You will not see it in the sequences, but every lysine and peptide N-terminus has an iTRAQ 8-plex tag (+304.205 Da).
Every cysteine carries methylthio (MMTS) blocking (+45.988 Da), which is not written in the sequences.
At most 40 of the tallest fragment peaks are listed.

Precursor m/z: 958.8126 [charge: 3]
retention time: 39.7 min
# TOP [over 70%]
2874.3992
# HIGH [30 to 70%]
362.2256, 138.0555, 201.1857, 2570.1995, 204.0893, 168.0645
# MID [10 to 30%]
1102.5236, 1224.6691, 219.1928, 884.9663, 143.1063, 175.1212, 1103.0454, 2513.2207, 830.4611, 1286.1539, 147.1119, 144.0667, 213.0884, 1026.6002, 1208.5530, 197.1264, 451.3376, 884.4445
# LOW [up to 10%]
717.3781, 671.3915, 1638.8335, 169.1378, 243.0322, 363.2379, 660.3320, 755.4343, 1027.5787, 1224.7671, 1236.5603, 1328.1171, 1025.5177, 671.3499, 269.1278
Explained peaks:
- y1, 175.1212
- b1, 362.2256
- y8, 660.3320
- b4, 671.3499
- y9, 717.3781
- y10, 830.4611
- y18++, 884.4445
- y22++, 1102.5236
- y24++, 1208.5530
- y14, 1224.6691
- b9, 1236.5603
- y17, 1638.8335
- y25, 2513.2207
- precursor, 2874.3992
Peptide call: GPPDFSSDEEREPTPVLGSGAAAAGR (0.90)
Mods: only the fixed ones; Formula: C115[13C]7H192N35[15N]O44; Calculated mass: 2873.4098 Da; Error: +2.1 ppm; Explained intensity: 42%; Taxon: Homo sapiens; Measured neutral mass: 2873.416 Da; Order taken from the database: P3-D4, F5-D8, E10-E12, P13-V16, S19-G25

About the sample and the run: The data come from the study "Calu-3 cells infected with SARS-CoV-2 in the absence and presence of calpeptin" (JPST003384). The sample comes from Homo sapiens. Sample conditions: strain: Calu-3; material: cells. The sample was digested using trypsin. Analysis was carried out on TripleTOF 5600.